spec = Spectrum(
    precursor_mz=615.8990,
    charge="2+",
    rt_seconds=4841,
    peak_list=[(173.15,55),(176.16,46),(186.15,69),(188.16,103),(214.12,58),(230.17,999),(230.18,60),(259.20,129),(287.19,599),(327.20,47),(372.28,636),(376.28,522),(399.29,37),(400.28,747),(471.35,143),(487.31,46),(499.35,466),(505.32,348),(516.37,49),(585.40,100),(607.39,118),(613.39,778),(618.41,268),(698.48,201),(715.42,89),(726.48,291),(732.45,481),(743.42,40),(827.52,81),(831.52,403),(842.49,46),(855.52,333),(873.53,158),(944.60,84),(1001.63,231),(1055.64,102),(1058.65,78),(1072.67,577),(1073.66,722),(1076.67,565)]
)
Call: [TMT6plex]-GIVNLEK[TMT6plex]
Est. probability: 99%
Modified residues: a TMT 6/10/11-plex tag on the N-terminus and a TMT 6/10/11-plex tag on K7 | Chemical formula: C50[13C]8H101N11[15N]2O15 | Calculated monoisotopic mass: 1229.7749 Da | Matched intensity: 73% | Bond coverage: 6 of 6 | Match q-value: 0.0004 | From protein: Formate--tetrahydrofolate ligase 1 (fhs1, Q251P8) | Protein positions: 356-362 | Residues the ladder does not order: none
Interpreted peaks:
376.28  y1+
505.32  y2+
618.41  y3+
732.45  y4+
831.52  y5+
944.60  y6+
287.19  b1+
400.28  b2+
499.35  b3+
613.39  b4+
726.48  b5+
855.52  b6+
487.31  y2-H2O+
715.42  y4-NH3+
259.20  a1+
372.28  a2+
471.35  a3+
585.40  a4+
698.48  a5+
827.52  a6+
607.39  prec-NH3++
214.12  VN internal
327.20  IVN internal
230.17  tag ion

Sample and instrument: Sampled organism(s): Desulfitobacterium hafniense DCB-2. The sample: strain: DCB-2; material: cells; extract: OFF-Gel peptide fraction; fraction: 07. The enzyme used for digestion was trypsin. The instrument in this experiment was Orbitrap Fusion Lumos; ions were fragmented by HCD.